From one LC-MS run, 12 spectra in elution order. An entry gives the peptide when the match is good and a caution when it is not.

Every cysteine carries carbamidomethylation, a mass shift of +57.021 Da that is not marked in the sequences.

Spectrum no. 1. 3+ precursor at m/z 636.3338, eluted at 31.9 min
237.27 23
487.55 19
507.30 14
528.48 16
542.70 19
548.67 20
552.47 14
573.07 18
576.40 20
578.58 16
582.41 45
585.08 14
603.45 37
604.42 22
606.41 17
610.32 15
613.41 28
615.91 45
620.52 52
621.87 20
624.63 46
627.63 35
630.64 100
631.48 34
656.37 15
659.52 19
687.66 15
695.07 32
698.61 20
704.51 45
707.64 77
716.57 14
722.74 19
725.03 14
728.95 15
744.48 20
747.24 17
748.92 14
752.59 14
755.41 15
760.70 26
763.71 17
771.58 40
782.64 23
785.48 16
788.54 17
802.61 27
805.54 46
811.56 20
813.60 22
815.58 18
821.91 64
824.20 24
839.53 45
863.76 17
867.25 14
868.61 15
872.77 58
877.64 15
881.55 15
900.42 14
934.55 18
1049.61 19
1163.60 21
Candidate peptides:
* YTTKHLNDETTSKQIK (prob. 99%)
Error: -0.0 ppm
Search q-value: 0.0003
Order not fixed by the main ion series: H5-L6, S12-K13, Q14-K16
Peak annotations: 603.45 = y5; 704.51 = y6; 805.54 = y7; 934.55 = y8; 1049.61 = y9; 1163.60 = y10; 582.41 = y10 2+; 707.64 = y12 2+; 771.58 = y13 2+; 821.91 = y14 2+; 548.67 = y14 3+; 872.77 = y15 2+; 744.48 = b6; 487.55 = b8 2+; 760.70 = b13 2+; 788.54 = y7-NH3; 698.61 = y12-H2O 2+; 613.41 = b5-H2O; 815.58 = b14-H2O 2+; 237.27 = a2; 630.64 = prec-H2O 3+

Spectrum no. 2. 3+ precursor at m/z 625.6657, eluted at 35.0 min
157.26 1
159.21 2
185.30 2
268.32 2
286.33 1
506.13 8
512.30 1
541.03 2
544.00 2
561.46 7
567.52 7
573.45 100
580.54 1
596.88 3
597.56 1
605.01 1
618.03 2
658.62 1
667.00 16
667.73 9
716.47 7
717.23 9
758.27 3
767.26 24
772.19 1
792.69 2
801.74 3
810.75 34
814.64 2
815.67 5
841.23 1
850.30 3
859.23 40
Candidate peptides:
* SAPSTVSSSYKRHLGAAR (prob. 90%)
Error: -0.3 ppm
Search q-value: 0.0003
Order not fixed by the main ion series: S9-A16, A17-R18
Peak annotations: 667.00 = y12 2+; 716.47 = y13 2+; 767.26 = y14 2+; 810.75 = y15 2+; 859.23 = y16 2+; 573.45 = y16 3+; 596.88 = y17 3+; 717.23 = b8; 815.67 = b16 2+

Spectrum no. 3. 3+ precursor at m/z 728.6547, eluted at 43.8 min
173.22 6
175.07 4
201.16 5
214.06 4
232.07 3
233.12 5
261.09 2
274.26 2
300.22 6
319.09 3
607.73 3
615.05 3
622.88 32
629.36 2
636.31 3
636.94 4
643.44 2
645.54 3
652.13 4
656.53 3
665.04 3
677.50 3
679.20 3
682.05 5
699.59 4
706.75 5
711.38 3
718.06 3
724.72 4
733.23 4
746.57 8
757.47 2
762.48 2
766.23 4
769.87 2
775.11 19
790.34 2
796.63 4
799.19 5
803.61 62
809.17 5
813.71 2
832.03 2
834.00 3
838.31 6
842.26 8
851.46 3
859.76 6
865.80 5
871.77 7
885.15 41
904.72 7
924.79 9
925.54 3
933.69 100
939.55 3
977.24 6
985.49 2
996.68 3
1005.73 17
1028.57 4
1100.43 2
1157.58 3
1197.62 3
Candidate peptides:
* SSGSPYGGGYGSGGGSGGYGGRRF (prob. 90%)
Error: +0.3 ppm
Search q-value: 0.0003
Order not fixed by the main ion series: Y10-F24
Peak annotations: 718.06 = y15 2+; 746.57 = y16 2+; 775.11 = y17 2+; 803.61 = y18 2+; 885.15 = y19 2+; 933.69 = y20 2+; 622.88 = y20 3+; 1005.73 = y22 2+; 175.07 = b2; 232.07 = b3; 319.09 = b4; 851.46 = y8-H2O; 214.06 = b3-H2O; 924.79 = y20-H2O 2+ or y20-NH3 2+

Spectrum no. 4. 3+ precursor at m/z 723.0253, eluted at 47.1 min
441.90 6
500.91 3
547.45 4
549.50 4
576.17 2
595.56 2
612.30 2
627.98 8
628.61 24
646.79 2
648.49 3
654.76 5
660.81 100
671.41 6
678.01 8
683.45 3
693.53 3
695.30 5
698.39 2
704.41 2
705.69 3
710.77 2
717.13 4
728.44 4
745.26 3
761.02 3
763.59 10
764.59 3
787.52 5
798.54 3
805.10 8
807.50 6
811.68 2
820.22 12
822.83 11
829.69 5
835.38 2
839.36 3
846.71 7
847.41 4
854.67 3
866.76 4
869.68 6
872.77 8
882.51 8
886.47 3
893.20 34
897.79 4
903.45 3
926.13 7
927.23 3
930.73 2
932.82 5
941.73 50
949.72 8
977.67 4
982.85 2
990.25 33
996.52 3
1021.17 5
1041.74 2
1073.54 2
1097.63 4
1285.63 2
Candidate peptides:
* GMPPPLRGGPGGPGGPGGPGGPMGR (prob. 90%)
Error: -1.6 ppm
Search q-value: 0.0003
Order not fixed by the main ion series: G1-M2, P5-G12, P16-G17, P19-R25
Peak annotations: 671.41 = y7; 728.44 = y8; 882.51 = y10; 996.52 = y12; 547.45 = y13 2+; 893.20 = y21 2+; 941.73 = y22 2+; 627.98 = y22 3+; 990.25 = y23 2+; 660.81 = y23 3+; 1285.63 = b15

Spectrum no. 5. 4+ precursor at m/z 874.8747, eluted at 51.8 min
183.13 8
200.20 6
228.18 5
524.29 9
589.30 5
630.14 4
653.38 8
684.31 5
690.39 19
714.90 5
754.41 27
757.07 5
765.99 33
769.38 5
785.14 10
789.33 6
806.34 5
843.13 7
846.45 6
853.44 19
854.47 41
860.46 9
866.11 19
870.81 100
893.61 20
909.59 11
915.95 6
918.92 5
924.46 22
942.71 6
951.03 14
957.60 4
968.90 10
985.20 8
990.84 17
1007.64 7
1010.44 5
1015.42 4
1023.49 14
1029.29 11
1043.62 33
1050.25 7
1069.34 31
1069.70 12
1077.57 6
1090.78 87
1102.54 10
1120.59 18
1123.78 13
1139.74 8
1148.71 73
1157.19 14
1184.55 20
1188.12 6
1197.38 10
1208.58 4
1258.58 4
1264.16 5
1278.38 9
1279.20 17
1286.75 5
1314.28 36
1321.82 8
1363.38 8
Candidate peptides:
* QVGQDGCGYFEDRRPSANCDPYAVTEAM[+15.9949]MR (prob. 50%)
* QVGQDGCGYFEDRRPSANCDPYAVTEAMM[+15.9949]R (prob. 40%)
Localization is not certain.
Peak annotations for the leading candidate: 524.29 = y4; 653.38 = y5; 754.41 = y6; 853.44 = y7; 924.46 = y8; 1184.55 = y10; 990.84 = y25 3+; 1123.78 = y29 3+; 228.18 = b2; 757.07 = b13 2+; 1157.19 = b20 2+; 1010.44 = b18-H2O 2+; 1363.38 = b24-H2O 2+; 200.20 = a2; 1090.78 = y28 3+ or b19-H2O 2+; 870.81 = prec-H2O 4+

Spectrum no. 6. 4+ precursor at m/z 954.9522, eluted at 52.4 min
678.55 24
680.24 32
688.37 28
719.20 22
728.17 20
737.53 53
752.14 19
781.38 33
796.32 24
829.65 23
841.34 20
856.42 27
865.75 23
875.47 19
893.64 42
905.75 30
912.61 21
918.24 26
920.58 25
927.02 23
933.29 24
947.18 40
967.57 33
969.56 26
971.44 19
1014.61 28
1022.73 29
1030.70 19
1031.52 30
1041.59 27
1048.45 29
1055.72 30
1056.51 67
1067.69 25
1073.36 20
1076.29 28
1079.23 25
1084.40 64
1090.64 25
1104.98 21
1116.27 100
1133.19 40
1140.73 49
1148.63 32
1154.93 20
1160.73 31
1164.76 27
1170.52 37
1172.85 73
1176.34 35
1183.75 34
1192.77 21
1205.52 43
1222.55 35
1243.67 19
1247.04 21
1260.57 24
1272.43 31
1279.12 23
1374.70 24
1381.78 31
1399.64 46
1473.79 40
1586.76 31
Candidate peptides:
* GFSEEQLRQGQNVIGLQM[+15.9949]GSNKGASQSGMTGYGMPR (prob. 90%)
Error: +0.5 ppm
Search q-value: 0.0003
Order not fixed by the main ion series: G1-Q11, G15-M18, G19-K22, G23-Q26, S27-M29, G31-R36
Peak annotations: 680.24 = y6; 781.38 = y7; 1056.51 = y10; 1399.64 = y14; 893.64 = y18 2+; 1116.27 = y22 2+; 1172.85 = y23 2+; 1222.55 = y24 2+; 1279.12 = y25 2+; 1260.57 = b11; 1374.70 = b12; 1473.79 = b13; 737.53 = b13 2+; 1586.76 = b14; 1243.67 = b11-NH3

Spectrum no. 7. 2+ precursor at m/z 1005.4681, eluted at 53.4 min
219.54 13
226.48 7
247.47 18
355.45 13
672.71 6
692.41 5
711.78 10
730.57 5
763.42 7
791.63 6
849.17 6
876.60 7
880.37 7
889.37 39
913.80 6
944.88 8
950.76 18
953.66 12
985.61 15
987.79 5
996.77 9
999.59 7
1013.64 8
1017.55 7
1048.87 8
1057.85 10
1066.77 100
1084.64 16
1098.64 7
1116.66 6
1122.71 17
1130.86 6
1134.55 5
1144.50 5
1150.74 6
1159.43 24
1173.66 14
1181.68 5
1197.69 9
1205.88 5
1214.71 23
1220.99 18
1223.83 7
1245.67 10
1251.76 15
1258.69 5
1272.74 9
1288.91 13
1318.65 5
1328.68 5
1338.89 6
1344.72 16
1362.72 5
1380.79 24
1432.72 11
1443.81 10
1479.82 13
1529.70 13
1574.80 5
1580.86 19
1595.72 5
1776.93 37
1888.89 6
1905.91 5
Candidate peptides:
* LAETYCVCHLATGDMLR (prob. 90%)
Error: +2.4 ppm
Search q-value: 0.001
Order not fixed by the main ion series: L1-E3, T12-R17
Peak annotations: 692.41 = y6; 763.42 = y7; 876.60 = y8; 1013.64 = y9; 1173.66 = y10; 1272.74 = y11; 1432.72 = y12; 1595.72 = y13; 849.17 = y14 2+; 1134.55 = b9; 1318.65 = b11; 1116.66 = b9-H2O; 996.77 = prec-H2O 2+

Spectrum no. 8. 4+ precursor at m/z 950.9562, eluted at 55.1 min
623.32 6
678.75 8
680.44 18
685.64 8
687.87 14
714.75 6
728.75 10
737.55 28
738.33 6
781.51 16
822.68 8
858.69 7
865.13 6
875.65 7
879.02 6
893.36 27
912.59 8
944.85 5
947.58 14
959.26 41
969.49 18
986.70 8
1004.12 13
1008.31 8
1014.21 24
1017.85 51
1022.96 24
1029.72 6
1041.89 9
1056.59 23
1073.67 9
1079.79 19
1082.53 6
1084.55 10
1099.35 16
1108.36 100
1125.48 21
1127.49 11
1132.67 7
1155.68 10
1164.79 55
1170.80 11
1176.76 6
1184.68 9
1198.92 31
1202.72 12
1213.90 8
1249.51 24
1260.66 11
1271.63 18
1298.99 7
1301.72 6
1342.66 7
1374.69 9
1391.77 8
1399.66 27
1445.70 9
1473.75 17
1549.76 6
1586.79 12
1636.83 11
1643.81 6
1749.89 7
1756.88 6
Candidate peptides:
* GFSEEQLRQGQNVIGLQMGSNKGASQSGMTGYGMPR (prob. 99%)
Error: +3.4 ppm
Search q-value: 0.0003
Order not fixed by the main ion series: G1-S3, E4-R8, Q9-G10, S20-K22, Y32-R36
Peak annotations: 623.32 = y5; 680.44 = y6; 781.51 = y7; 912.59 = y8; 969.49 = y9; 1056.59 = y10; 1184.68 = y11; 1271.63 = y12; 1342.66 = y13; 1399.66 = y14; 865.13 = y17 2+; 893.36 = y18 2+; 959.26 = y19 2+; 1022.96 = y20 2+; 1079.79 = y21 2+; 1108.36 = y22 2+; 1164.79 = y23 2+; 1170.80 = y33 3+; 947.58 = b8; 1132.67 = b10; 1260.66 = b11; 1374.69 = b12; 687.87 = b12 2+; 1473.75 = b13; 737.55 = b13 2+; 1586.79 = b14; 1643.81 = b15; 822.68 = b15 2+; 1756.88 = b16; 879.02 = b16 2+; 1014.21 = y20-H2O 2+; 1155.68 = y23-H2O 2+; 1445.70 = b28 2+ or a13

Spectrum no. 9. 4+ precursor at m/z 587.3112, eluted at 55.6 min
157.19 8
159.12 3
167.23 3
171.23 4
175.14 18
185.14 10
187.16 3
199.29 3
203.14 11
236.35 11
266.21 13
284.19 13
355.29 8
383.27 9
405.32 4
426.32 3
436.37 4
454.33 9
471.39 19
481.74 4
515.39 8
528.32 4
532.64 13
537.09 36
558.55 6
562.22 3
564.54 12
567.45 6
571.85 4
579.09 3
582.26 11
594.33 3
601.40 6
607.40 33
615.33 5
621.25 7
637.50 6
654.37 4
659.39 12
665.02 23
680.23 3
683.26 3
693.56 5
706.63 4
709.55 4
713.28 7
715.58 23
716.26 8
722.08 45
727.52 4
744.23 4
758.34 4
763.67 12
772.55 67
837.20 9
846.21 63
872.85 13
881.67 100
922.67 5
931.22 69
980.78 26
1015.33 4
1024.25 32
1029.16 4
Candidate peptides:
* TTPSVVAFTNDGERLVGMPAKR (prob. 99%)
Error: -0.2 ppm
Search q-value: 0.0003
Order not fixed by the main ion series: G12-R14, G17-M18, P19-K21
Peak annotations: 175.14 = y1; 471.39 = y4; 236.35 = y4 2+; 659.39 = y6; 758.34 = y7; 436.37 = y8 2+; 607.40 = y11 2+; 665.02 = y12 2+; 722.08 = y13 2+; 772.55 = y14 2+; 846.21 = y15 2+; 564.54 = y15 3+; 881.67 = y16 2+; 931.22 = y17 2+; 980.78 = y18 2+; 1024.25 = y19 2+; 715.58 = y20 3+; 203.14 = b2; 157.19 = y1-H2O; 454.33 = y4-NH3; 763.67 = y14-H2O 2+; 837.20 = y15-H2O 2+; 185.14 = b2-H2O

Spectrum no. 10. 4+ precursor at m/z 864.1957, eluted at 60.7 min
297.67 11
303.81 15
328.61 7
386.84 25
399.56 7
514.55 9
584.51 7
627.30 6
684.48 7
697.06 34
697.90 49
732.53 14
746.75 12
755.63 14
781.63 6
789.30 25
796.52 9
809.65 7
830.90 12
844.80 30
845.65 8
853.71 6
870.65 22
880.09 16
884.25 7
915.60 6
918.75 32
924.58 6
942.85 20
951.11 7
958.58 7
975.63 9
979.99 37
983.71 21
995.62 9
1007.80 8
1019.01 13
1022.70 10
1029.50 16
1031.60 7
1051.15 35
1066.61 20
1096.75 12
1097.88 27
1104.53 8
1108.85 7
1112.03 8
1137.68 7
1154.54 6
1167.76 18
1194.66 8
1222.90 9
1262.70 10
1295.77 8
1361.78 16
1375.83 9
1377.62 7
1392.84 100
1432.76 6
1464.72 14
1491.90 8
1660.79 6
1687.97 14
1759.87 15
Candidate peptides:
* MGNPDDAPYDAIHVGAAAPVVPQALIDQLKPGGR (prob. 99%)
Error: +0.8 ppm
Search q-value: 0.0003
Order not fixed by the main ion series: M1-P4, D5-A7, P8-A11, P19-V20, K30-R34
Peak annotations: 514.55 = y5; 627.30 = y6; 755.63 = y7; 870.65 = y8; 983.71 = y9; 1096.75 = y10; 1167.76 = y11; 584.51 = y11 2+; 1295.77 = y12; 1392.84 = y13; 697.06 = y13 2+; 1491.90 = y14; 746.75 = y14 2+; 1687.97 = y16; 844.80 = y16 2+; 880.09 = y17 2+; 915.60 = y18 2+; 951.11 = y19 2+; 979.99 = y20 2+; 1029.50 = y21 2+; 1097.88 = y22 2+; 732.53 = y22 3+; 1154.54 = y23 2+; 1377.62 = y27 2+; 918.75 = y27 3+; 1019.01 = y30 3+; 884.25 = b18 2+; 1031.60 = b21 2+; 1375.83 = y13-NH3; 684.48 = b7-NH3; 1022.70 = b21-H2O 2+

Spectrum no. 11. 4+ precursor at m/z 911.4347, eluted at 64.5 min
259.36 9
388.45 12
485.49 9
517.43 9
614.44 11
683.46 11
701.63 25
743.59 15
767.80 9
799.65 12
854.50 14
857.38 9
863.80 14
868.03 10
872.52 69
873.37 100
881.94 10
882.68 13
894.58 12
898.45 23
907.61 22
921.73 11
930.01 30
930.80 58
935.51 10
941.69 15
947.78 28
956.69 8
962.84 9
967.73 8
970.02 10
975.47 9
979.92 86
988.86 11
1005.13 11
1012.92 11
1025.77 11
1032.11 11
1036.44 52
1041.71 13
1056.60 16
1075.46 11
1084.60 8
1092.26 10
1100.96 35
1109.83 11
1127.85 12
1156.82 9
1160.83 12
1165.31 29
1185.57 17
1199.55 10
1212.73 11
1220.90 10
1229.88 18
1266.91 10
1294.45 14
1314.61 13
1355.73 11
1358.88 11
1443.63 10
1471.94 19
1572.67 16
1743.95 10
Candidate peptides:
* ALEGGSGEPEEEEEELVDPLTVIREECEKLEK (prob. 90%)
Error: -1.2 ppm
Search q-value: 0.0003
Order not fixed by the main ion series: A1-E8, P9-E10, P19-E25, E26-E28, K29-K32
Peak annotations: 517.43 = y4; 259.36 = y4 2+; 935.51 = y7; 1743.95 = y14; 872.52 = y14 2+; 930.01 = y15 2+; 979.92 = y16 2+; 1036.44 = y17 2+; 1100.96 = y18 2+; 1165.31 = y19 2+; 1229.88 = y20 2+; 1294.45 = y21 2+; 1358.88 = y22 2+; 1471.94 = y24 2+; 1056.60 = b11; 1185.57 = b12; 1314.61 = b13; 1443.63 = b14; 1572.67 = b15; 683.46 = b8-H2O; 941.69 = b18-H2O 2+

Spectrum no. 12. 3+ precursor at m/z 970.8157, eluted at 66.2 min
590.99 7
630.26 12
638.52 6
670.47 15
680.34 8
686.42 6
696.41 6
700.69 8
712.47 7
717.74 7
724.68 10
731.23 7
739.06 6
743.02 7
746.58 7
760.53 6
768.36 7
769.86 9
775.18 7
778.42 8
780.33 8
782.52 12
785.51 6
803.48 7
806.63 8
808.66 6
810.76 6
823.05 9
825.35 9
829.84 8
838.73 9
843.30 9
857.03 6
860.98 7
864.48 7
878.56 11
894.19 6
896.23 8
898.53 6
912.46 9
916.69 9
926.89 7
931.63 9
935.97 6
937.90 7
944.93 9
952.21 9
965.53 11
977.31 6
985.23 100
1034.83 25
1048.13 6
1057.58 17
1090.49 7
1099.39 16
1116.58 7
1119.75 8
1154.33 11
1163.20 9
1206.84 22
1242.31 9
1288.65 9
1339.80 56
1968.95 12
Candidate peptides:
* TSFYSQEVPQMCIPGKIEEVVLEAR (prob. 99%)
Error: -1.7 ppm
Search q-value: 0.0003
Order not fixed by the main ion series: T1-Y4, P9-I13, P14-K16, I17-E19, V20-R25
Peak annotations: 686.42 = y6; 1057.58 = y9; 1339.80 = y12; 670.47 = y12 2+; 1968.95 = y17; 985.23 = y17 2+; 1034.83 = y18 2+; 1099.39 = y19 2+; 1163.20 = y20 2+; 1206.84 = y21 2+; 843.30 = b7; 696.41 = b6-H2O; 825.35 = b7-H2O; 1154.33 = y20-H2O 2+ or b20-NH3 2+

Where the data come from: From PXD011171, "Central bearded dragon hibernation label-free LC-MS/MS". Source organism: Pogona vitticeps. Tissue homogenized in RIPA buffer with protease inhibitors, trypsin digestion, nanoLC C18 60 min gradient, Orbitrap Fusion Lumos positive DDA, HCD with ion-trap MS2, label-free quantification, Mascot search. The peptides come from proteins digested with trypsin. The instrument in this experiment was Orbitrap Fusion Lumos. Low-resolution MS/MS; allow 0.5 m/z on fragment masses.